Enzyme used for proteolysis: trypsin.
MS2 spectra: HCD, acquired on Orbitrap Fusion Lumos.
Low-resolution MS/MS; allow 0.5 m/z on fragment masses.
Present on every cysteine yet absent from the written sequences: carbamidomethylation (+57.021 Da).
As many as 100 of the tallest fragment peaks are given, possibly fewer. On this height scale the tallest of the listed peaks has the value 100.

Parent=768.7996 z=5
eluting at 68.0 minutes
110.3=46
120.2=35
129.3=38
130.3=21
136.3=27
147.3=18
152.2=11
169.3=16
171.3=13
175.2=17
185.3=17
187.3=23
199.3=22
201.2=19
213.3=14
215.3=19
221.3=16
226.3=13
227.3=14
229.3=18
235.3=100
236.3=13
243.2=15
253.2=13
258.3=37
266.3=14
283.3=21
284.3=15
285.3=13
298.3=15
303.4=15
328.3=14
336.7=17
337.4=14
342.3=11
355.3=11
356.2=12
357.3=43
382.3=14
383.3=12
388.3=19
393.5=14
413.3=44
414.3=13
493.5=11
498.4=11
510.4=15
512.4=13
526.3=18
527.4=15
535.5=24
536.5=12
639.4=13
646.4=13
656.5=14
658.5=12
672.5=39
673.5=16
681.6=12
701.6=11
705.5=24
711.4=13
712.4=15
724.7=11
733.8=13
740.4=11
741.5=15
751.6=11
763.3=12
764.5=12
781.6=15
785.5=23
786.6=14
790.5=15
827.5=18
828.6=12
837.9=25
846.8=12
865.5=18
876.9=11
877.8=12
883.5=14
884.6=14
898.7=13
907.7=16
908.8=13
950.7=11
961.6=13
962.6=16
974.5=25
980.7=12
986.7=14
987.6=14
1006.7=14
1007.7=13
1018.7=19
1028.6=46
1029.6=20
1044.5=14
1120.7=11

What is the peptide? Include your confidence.
HPTFVEGDIRNEALMTEILHDHAIDTVIHFAGLK - secure, 98%

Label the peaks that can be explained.
b2+ = 235.3; immonium H = 110.3; y6+ = 672.5; y1-H2O+ = 129.3; immonium F = 120.2; y5+ = 535.5; y7+ = 785.5; y4+ = 388.3; y1+ = 147.3; b8-H2O+ = 865.5; y6+ isotope = 673.5; b14++ = 790.5; y2-NH3+ = 243.2; y7+ isotope = 786.6; b8+ = 883.5; y8+ = 884.6; b6+ = 711.4; y17++ = 950.7

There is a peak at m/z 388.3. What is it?
The signal at m/z 388.3 corresponds to y4+, namely the last 4 residues (AGLK), charge 1+.

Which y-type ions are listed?
y1, y4, y5, y6, y7, y8 and y17.

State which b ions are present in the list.
b2, b6, b8 and b14.